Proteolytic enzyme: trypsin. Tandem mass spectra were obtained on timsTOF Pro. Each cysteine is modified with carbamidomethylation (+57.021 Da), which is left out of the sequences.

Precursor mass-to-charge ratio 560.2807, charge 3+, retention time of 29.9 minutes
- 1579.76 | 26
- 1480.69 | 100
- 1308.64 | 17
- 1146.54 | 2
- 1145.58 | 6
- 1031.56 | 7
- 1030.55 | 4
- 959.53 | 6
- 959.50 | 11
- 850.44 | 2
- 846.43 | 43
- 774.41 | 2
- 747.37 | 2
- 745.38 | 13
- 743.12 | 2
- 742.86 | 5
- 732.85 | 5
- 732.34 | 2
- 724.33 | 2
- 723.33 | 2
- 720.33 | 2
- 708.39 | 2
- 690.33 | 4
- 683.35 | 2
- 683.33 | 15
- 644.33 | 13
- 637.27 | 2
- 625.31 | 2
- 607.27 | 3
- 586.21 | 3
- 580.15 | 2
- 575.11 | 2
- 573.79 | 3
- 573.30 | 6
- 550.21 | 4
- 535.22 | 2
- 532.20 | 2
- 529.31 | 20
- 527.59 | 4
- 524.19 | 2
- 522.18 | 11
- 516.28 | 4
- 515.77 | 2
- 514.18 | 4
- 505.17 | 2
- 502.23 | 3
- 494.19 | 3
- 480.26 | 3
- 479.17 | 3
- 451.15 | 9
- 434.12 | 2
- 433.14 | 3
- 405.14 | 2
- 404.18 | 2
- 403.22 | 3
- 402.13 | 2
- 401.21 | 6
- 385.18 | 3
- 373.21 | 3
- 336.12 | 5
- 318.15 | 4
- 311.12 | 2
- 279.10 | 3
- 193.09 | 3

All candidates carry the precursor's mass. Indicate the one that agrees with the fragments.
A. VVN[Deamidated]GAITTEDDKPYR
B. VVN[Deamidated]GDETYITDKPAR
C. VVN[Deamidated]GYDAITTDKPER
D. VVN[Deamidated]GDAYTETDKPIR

C
b and y ions with a match: 4 for A, 4 for B, 16 for C and 7 for D.

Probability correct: 98%
Fragment assignments:
* 279.10 = internal YD
* 336.12 = internal N[Deamidated]GY
* 401.21 = y3
* 451.15 = internal N[Deamidated]GYD
* 480.26 = y8 2+
* 515.77 = y9 2+
* 529.31 = y4
* 573.30 = y10 2+
* 644.33 = y5
* 683.33 = y12 2+
* 720.33 = b7
* 732.34 = y13-NH3 2+
* 745.38 = y6
* 846.43 = y7
* 959.53 = y8
* 1030.55 = y9
* 1145.58 = y10
* 1308.64 = y11
* 1480.69 = y13
* 1579.76 = y14